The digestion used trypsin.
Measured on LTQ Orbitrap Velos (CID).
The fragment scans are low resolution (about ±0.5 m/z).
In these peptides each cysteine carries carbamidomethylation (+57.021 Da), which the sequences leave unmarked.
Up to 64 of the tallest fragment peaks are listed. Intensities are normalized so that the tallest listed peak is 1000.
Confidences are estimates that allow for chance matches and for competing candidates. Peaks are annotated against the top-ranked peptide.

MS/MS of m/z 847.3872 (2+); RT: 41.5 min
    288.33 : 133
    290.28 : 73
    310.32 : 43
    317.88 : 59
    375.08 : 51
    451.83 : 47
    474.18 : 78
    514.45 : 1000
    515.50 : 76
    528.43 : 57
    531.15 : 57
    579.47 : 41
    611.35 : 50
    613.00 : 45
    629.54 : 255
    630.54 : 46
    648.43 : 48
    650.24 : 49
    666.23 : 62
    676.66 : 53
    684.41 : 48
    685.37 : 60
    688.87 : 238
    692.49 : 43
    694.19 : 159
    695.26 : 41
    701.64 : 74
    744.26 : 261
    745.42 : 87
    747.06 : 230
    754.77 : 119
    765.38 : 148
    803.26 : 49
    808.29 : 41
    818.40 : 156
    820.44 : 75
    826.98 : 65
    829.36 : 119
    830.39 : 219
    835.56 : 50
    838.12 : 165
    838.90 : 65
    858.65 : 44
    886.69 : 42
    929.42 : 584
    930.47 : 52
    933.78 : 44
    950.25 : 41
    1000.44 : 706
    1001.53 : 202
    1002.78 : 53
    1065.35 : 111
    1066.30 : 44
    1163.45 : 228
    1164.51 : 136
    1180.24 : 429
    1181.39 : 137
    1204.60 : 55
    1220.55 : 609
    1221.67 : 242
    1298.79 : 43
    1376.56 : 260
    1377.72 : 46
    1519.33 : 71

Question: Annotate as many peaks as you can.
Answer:
m/z 288.33: y2 +IR
m/z 514.45: y4 +PE
m/z 629.54: y5 +D
m/z 744.26: y6 +D
m/z 929.42: y8 +AN
m/z 1000.44: y9 +A
m/z 1220.55: y11 +GY
m/z 1376.56: y13 +GV
m/z 688.87: y13++
m/z 754.77: y14++ +M
m/z 375.08: b3 +WMG
m/z 474.18: b4 +V
m/z 531.15: b5 +G
m/z 694.19: b6 +Y
m/z 765.38: b7 +A
m/z 950.25: b9 +AN
m/z 1065.35: b10 +D
m/z 1180.24: b11 +D
m/z 818.40: b8-H2O
m/z 290.28: a2
m/z 666.23: a6
m/z 808.29: a8
m/z 1163.45: y10 or b11-NH3
m/z 838.12: prec-H2O++
m/z 515.50: y4 iso1
m/z 630.54: y5 iso1
m/z 695.26: b6 iso1
m/z 745.42: y6 iso1
m/z 930.47: y8 iso1
m/z 1001.53: y9 iso1
m/z 1066.30: b10 iso1
m/z 1181.39: b11 iso1
m/z 1221.67: y11 iso1
m/z 1377.72: y13 iso1

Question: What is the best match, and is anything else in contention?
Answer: {"WMGVGYAANDDPEIR": "99%"}